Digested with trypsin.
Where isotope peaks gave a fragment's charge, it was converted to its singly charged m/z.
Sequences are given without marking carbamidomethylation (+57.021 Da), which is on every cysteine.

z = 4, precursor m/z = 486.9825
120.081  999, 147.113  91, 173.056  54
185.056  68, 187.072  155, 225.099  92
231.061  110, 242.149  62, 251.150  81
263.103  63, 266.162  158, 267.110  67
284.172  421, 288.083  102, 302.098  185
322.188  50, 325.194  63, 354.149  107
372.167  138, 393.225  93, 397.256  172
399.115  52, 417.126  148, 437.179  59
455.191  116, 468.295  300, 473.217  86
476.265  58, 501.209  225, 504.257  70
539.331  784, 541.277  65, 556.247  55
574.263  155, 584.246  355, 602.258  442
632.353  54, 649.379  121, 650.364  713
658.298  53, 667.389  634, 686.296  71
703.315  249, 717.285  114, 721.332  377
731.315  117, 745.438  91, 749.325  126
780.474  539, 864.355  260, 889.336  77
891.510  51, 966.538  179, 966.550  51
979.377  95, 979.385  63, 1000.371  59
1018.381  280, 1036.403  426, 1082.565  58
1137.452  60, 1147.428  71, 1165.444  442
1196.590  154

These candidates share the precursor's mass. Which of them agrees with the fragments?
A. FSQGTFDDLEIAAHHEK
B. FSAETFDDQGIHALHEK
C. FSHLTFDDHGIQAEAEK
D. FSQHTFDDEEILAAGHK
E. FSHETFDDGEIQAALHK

Option E. Matched b and y ions: 1 for A, 2 for B, 2 for C, 3 for D and 17 for E.

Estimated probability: 99%
Interpreted peaks:
120.081 Imm-F
147.113 y1
173.056 int(DG)
187.072 int(GE)
225.099 int(SH)
231.061 int(DD)
242.149 int(IQ)
251.150 int(LH)
263.103 int(FD)
266.162 y2-18
267.110 int(HE)
284.172 y2
288.083 int(DDG)
302.098 int(DGE)
322.188 int(ALH)
372.167 b3
393.225 int(AALH)
397.256 y3
417.126 int(DDGE)
455.191 int(SHET)
468.295 y4
473.217 a4
501.209 b4
539.331 y5
574.263 a5
584.246 b5-18
602.258 b5
650.364 y6-17
667.389 y6
721.332 a6
731.315 b6-18
749.325 b6
780.474 y7
864.355 b7
891.510 y8-18
966.538 y9
979.377 b8
1036.403 b9
1137.452 a10
1147.428 b10-18
1165.444 b10
1196.590 y11